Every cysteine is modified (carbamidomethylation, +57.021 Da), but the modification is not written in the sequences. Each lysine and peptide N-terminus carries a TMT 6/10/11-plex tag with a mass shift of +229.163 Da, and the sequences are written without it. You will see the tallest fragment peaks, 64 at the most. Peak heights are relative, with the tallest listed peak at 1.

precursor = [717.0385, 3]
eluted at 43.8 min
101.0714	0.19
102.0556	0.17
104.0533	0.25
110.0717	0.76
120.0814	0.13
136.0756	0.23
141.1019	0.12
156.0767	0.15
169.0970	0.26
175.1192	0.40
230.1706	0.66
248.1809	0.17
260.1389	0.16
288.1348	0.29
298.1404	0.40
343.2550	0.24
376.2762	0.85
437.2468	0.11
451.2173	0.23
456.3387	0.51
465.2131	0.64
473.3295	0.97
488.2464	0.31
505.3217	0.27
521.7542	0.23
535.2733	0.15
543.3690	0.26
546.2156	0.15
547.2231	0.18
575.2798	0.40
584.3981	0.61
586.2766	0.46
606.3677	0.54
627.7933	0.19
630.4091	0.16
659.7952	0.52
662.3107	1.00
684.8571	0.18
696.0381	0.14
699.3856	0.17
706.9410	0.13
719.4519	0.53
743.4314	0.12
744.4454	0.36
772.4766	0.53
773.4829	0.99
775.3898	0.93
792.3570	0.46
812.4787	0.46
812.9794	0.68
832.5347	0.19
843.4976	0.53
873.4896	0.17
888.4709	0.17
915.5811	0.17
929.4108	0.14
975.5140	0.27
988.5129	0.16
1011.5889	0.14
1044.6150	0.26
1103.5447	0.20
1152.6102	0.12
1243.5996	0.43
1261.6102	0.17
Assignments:
- y1 +R, 175.1192
- y4 +PTD, 488.2464
- y5 +S, 575.2798
- y6 +S, 662.3107
- y7 +L, 775.3898
- y8 +I, 888.4709
- y9 +S, 975.5140
- b1 +L, 343.2550
- b2 +L, 456.3387
- b3 +S, 543.3690
- b4 +S, 630.4091
- b5 +N, 744.4454
- b6 +E, 873.4896
- b7 +D, 988.5129
- b8 +D, 1103.5447
- b10 +AS, 1261.6102
- b10-H2O, 1243.5996
- immonium E, 102.0556
- cleaved tag, 230.1706
Shortlist: {"LLSSNEDDASILSSPTDR": "strong"}
Theoretical neutral mass: 2148.0749 Da
Error: +8.7 ppm
Bonds covered: 15 of 17
Order not shown by the fragments: P15-D17

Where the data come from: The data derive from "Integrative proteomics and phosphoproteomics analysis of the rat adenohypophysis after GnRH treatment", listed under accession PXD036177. This sample is of Rattus norvegicus origin. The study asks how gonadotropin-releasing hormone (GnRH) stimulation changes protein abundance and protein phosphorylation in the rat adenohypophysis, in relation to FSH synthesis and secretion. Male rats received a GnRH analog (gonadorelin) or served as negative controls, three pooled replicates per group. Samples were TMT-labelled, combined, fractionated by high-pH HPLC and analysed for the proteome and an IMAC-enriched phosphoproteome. Sample conditions: material: adenohypophysis; multiplexed conditions: negative control and GnRH (gonadorelin) treated. The protease used was trypsin. Fragmentation: HCD; instrument: Q Exactive HF.